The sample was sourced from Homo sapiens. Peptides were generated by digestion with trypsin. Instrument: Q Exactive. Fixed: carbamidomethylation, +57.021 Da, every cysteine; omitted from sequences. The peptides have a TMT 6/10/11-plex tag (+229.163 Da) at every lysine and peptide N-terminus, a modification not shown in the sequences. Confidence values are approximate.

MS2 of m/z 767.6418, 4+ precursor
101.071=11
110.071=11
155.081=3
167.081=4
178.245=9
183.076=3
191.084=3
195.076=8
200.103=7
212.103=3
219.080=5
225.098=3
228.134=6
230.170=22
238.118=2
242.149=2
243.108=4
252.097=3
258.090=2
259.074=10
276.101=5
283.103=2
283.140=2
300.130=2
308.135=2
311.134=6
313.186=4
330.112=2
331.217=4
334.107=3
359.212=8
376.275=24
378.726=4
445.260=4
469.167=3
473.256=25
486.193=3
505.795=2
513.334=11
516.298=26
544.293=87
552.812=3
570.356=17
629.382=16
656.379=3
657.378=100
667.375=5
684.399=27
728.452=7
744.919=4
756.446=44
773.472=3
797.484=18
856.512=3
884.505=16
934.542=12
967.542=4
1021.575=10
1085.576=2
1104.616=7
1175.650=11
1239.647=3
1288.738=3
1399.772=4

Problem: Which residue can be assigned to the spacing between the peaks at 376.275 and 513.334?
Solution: The residue mass of histidine (H) is 137.059, which matches the gap of 137.059.

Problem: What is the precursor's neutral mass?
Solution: The expression (m/z − 1.00728) × 4 evaluates to 3066.538 Da.

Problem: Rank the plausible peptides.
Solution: ENALVQM(ox)ADGNQAQLAM(ox)SHLNGHK - near certain

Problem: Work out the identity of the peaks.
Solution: 376.275: y1 | 513.334: y2 | 570.356: y3 | 684.399: y4 | 797.484: y5 | 934.542: y6 | 1021.575: y7 | 1239.647: y9 | 359.212: b1 | 473.256: b2 | 544.293: b3 | 657.378: b4 | 756.446: b5 | 884.505: b6 | 667.375: y4-NH3 | 1104.616: y8-CH4SO | 1175.650: y9-CH4SO | 1288.738: y10-CH4SO | 967.542: b7-CH4SO | 331.217: a1 | 445.260: a2 | 516.298: a3 | 629.382: a4 | 728.452: a5 | 856.512: a6 | 191.084: internal M(ox)A-CO | 200.103: internal QA | 219.080: internal M(ox)A | 225.098: internal SH | 228.134: internal VQ | 242.149: internal QL | 243.108: internal NQ | 276.101: internal QM(ox) | 300.130: internal GNQ | 313.186: internal AQL | 334.107: internal M(ox)AD | 101.071: imm Q | 110.071: imm H | 230.170: intact tag